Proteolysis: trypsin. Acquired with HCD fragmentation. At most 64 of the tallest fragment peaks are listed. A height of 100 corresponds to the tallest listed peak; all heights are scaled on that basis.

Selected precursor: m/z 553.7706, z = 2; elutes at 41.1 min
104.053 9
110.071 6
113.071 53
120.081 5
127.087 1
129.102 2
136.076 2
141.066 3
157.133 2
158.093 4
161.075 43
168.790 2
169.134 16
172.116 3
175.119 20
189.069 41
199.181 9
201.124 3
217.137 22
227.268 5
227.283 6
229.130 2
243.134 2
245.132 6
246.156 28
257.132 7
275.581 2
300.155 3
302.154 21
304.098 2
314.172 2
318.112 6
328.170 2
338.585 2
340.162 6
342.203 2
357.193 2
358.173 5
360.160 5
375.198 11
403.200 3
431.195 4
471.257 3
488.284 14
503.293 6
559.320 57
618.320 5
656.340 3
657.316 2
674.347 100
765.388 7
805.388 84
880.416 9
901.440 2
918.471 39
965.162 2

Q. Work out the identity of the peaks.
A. 674.347 [y6] | 805.388 [y7] | 559.320 [y5] | 161.075 [a2] | 189.069 [b2] | 918.471 [y8] | 246.156 [y2] | 217.137 [int ML-CO] | 302.154 [b3] | 175.119 [y1] | 488.284 [y4] | 375.198 [y3] | 104.053 [M immonium] | 318.112 [int MDA] | 245.132 [int ML] | 358.173 [y3-NH3] | 360.160 [int LMD] | 431.195 [int LMDA] | 158.093 [y1-NH3] | 656.340 [y6-H2O] | 300.155 [int DAI] | 403.200 [y7^2] | 471.257 [y4-NH3] | 314.172 [int AIE] | 657.316 [y6-NH3] | 229.130 [y2-NH3] | 243.134 [int IE] | 357.193 [y3-H2O] | 901.440 [y8-NH3]

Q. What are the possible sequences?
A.
1. GMLMDAIEAR	0.99

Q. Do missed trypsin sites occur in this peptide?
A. Count: 0.

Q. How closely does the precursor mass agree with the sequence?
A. Error in ppm: +0.6 (calculated m/z 553.7703).

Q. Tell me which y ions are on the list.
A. y1, y2, y3, y4, y5, y6, y7 and y8.